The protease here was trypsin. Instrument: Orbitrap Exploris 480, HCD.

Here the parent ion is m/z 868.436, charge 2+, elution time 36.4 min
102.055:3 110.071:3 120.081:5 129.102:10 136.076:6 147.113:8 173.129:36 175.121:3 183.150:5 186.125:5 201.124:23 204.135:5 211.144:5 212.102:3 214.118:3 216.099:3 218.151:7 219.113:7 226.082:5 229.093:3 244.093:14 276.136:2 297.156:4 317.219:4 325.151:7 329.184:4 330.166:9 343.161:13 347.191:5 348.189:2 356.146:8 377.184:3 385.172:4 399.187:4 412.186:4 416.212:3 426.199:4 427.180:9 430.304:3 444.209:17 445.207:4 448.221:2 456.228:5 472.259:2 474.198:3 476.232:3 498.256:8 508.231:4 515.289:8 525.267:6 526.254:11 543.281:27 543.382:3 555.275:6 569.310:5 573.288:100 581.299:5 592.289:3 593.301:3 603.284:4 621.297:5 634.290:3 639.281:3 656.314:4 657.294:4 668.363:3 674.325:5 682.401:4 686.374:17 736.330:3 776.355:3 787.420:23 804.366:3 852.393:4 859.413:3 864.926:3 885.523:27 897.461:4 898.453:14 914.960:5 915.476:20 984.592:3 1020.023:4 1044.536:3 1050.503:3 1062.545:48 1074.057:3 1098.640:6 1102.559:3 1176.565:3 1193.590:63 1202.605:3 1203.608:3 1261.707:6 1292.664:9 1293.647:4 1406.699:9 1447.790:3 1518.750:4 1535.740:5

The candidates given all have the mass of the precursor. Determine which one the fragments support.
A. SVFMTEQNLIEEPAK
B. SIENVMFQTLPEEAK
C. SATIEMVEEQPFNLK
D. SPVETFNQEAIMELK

Candidate B. b and y ions that find a matching peak: 5 for A, 19 for B, 1 for C and 1 for D.

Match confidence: 0.99
Labelled peaks:
ion	m/z
imm E	102.055
imm F	120.081
y(1)-18	129.102
y(1)	147.113
a(2)	173.129
LP-28 internal	183.150
NV-28 internal	186.125
b(2)	201.124
LP internal	211.144
NV internal	214.118
EN-28 internal	216.099
y(2)	218.151
EN-18 internal	226.082
EN internal	244.093
FQ internal	276.136
ENV-18 internal	325.151
y(3)-18	329.184
b(3)	330.166
ENV internal	343.161
y(3)	347.191
PEE internal	356.146
FQT internal	377.184
a(4)	416.212
b(4)-18	426.199
b(4)-17	427.180
b(4)	444.209
y(4)	476.232
b(5)-18	525.267
b(5)-17	526.254
b(5)	543.281
y(5)-18	555.275
y(5)	573.288
b(6)-18	656.314
b(6)-17	657.294
y(6)-18	668.363
b(6)	674.325
y(6)	686.374
y(7)	787.420
b(7)-17	804.366
y(8)-18	897.461
y(8)-17	898.453
y(8)	915.476
y(9)-18	1044.536
b(9)	1050.503
y(9)	1062.545
y(10)-17	1176.565
y(10)	1193.590
y(11)	1292.664
y(12)	1406.699
y(13)	1535.740